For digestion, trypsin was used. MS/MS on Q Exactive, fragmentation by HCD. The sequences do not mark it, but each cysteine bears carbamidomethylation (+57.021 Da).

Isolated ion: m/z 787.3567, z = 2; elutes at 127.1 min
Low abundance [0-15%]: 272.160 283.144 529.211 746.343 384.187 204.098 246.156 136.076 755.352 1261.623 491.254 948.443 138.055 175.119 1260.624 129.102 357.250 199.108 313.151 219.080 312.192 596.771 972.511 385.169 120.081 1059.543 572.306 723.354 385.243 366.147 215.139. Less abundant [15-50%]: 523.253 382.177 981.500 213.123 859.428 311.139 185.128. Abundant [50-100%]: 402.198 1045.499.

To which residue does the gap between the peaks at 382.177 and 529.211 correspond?
The distance between the peaks is 147.034, which fits the residue mass of methionine (M) with oxidation, 147.035.

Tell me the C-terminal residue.
That is arginine (R).

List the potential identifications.
YFAM[Oxidation]PPM[Oxidation]SLEEAR, probability 99%

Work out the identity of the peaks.
175.12,y1 +R
246.16,y2 +A
948.44,y8
1045.50,y9 +P
523.25,y9 2+
596.77,y10 2+ +M[Oxidation]
311.14,b2 +YF
382.18,b3 +A
529.21,b4 +M[Oxidation]
981.50,y9-CH4SO
491.25,y9-CH4SO 2+
283.14,a2
755.35,p-CH4SO 2+
366.15,int FAM[Oxidation]
120.08,imm. F
136.08,imm. Y

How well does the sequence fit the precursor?
+2.3 ppm, based on a calculated m/z of 787.3549.

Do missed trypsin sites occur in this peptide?
The peptide contains none.